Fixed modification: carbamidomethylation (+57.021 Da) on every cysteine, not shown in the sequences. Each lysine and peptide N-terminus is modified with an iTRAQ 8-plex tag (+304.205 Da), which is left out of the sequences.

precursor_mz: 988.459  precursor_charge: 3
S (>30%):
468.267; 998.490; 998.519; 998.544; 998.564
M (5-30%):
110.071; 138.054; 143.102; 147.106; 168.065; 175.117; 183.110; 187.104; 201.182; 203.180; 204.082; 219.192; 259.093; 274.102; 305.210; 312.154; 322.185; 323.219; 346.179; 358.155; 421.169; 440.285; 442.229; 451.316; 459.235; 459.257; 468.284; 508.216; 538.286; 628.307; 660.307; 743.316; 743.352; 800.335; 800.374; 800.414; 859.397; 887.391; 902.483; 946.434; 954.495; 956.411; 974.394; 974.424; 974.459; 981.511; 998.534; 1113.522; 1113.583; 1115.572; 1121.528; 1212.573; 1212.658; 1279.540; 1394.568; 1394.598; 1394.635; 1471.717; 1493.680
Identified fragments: 110.071 imm(H), 175.117 y1, 274.102 internal TGD, 312.154 internal VDP, 322.185 y2, 421.169 internal FTGD, 440.285 a1, 442.229 y7-H2O++, 468.284 b1, 628.307 b2, 800.414 y6, 859.397 a5, 887.391 b5, 956.411 b6-H2O, 974.424 b6, 998.519 y8, 1113.522 y9, 1279.540 b9, 1394.598 b10, 1493.680 b11
Peptide call: YCDGSSFTGDVEEVDPTNNLHFR
How sure: 99%
Alternative assignments: none
Elemental formula: C120[13C]7H187N34[15N]O45S
Calculated monoisotopic mass: 2962.3346 Da
Bond coverage: 12 of 22
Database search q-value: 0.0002
Neutral mass: 2962.355 Da

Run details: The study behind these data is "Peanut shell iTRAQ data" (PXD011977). Source species: Arachis hypogaea. Recorded for this sample: run type: fraction series; material: shell; extract: high-pH reversed-phase peptide fraction; itraq channels: mixed treatment conditions. Protease used: trypsin. Spectrometer: TripleTOF 5600.